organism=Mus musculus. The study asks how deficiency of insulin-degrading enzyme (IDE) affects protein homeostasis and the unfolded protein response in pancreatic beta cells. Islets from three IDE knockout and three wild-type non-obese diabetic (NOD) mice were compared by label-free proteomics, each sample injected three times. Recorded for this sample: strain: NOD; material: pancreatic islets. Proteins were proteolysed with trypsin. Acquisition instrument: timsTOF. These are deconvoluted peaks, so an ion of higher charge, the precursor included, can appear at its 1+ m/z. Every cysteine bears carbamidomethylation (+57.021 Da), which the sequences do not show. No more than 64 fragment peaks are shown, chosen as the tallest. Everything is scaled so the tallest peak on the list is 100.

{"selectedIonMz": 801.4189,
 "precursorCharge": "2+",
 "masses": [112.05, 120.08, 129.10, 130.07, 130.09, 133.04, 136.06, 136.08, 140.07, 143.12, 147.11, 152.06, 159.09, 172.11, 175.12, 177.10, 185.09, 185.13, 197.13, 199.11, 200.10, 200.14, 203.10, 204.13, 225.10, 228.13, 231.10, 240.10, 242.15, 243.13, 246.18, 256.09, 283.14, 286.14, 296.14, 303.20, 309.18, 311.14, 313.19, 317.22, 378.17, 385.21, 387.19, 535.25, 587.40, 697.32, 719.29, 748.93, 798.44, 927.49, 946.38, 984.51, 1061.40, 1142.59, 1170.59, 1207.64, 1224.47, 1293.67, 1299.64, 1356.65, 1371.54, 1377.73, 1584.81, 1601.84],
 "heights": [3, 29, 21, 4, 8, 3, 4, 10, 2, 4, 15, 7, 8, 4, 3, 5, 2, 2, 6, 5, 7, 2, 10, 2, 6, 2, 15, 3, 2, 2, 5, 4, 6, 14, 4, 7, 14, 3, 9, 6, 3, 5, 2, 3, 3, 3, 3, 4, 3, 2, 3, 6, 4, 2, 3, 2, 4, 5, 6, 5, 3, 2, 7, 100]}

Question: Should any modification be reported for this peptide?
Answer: Negative.

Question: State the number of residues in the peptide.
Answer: A total of 14 residues.

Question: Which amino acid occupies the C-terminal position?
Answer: It is lysine (K).

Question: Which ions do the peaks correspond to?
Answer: {"y1": 147.11, "y2": 246.18, "y3": 303.20, "b7": 798.44, "b8": 927.49, "b9": 984.51, "b10": 1170.59, "b11": 1299.64, "b12": 1356.65, "y1-H2O": 129.10, "y1-NH3": 130.09, "a10": 1142.59, "p": 1601.84, "immonium W": 159.09}

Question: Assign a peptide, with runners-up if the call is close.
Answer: RGEITIQEGWEGVK
Probability correct: 99%
Alternatives: none

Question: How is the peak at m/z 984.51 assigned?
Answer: m/z 984.51, ion b9, the first 9 residues (RGEITIQEG), charge 1+.

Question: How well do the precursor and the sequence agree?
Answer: Referenced to the computed m/z of 801.4177, the error is +1.5 ppm.